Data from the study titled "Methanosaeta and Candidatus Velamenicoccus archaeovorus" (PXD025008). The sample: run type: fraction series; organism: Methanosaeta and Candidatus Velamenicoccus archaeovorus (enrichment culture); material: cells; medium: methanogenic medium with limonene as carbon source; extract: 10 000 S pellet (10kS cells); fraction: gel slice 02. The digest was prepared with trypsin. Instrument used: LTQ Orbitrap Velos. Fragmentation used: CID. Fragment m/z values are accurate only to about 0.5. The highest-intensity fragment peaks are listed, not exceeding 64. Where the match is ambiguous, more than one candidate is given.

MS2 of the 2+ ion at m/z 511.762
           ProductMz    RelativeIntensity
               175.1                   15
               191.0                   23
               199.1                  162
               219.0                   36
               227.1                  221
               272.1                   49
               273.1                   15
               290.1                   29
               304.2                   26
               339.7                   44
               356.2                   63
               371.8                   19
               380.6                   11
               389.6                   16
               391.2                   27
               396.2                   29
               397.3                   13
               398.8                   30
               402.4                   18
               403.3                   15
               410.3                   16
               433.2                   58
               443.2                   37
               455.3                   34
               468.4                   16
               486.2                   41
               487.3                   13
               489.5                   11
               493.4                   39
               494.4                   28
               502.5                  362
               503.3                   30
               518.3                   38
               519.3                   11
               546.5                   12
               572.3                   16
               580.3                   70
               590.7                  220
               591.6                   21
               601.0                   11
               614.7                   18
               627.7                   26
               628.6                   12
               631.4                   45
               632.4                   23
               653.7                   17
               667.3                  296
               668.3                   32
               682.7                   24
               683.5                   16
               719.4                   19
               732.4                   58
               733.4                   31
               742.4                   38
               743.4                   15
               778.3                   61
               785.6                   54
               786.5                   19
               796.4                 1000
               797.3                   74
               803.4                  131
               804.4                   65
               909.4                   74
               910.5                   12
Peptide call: ILESFEER (0.99)
Modified residues: none
Molecular formula: C45H71N11O16
Monoisotopic mass: 1021.5080 Da
Explained intensity: 64%
Measured neutral mass: 1021.509 Da
Peak identities: 796.4 = y6; 502.5 = precursor-H2O^2; 667.3 = y5; 227.1 = b2; 199.1 = a2; 909.4 = y7; 797.3 = y6+i; 580.3 = y4; 356.2 = b3; 778.3 = y6-H2O; 433.2 = y3; 443.2 = b4; 455.3 = y7^2; 668.3 = y5+i; 398.8 = y6^2; 304.2 = y2; 910.5 = y7+i